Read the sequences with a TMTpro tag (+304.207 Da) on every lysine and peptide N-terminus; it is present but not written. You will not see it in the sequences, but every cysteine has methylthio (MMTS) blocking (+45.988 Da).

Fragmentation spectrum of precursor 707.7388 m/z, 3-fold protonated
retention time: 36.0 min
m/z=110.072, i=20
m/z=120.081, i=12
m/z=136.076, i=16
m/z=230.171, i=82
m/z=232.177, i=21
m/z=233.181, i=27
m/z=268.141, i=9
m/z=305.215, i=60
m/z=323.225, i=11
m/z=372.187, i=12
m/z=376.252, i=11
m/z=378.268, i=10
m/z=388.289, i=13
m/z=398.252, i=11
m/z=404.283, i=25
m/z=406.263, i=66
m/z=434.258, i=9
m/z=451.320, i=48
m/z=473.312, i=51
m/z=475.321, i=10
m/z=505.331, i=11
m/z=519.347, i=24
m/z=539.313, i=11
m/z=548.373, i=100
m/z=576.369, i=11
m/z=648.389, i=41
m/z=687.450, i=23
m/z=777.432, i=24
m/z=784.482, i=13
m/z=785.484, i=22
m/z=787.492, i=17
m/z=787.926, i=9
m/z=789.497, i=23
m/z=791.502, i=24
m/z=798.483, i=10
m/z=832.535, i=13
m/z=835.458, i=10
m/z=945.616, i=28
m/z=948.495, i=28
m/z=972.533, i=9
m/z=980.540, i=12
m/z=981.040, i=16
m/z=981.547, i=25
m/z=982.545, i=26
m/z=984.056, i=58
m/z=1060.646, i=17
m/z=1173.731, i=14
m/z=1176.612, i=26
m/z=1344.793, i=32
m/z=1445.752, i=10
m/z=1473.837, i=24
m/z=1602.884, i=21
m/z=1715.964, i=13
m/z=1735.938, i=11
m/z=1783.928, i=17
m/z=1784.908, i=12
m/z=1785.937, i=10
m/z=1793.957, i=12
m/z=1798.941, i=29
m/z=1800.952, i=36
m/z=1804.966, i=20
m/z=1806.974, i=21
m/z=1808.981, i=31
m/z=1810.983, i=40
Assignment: TIEEGNLDIQRPK [secure, 99%]
Mods: only the fixed ones
Error: -6.6 ppm
Matched intensity: 45%
Bonds covered: 10 of 12
Measured neutral mass: 2120.195 Da
Specificity: one end was not made by the enzyme
Residues the ladder does not order: G5-N6, Q10-R11
Explained peaks: 305.215 = tag ion, 378.268 = a1, 398.252 = int IQR, 406.263 = b1, 451.320 = y1, 473.312 = y5^2+, 519.347 = b2, 548.373 = y2, 648.389 = b3, 687.450 = y3-NH3, 777.432 = b4, 832.535 = y4, 945.616 = y5, 948.495 = b6, 1060.646 = y6, 1173.731 = y7, 1176.612 = b8, 1344.793 = y9, 1473.837 = y10, 1602.884 = y11, 1715.964 = y12

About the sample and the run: The sample was prepared from Homo sapiens. Conditions of this sample: strain: LNCaP; material: nuclear lysate. The enzyme used for digestion was trypsin. Instrument used: Orbitrap Exploris 480. Fragmentation used: HCD.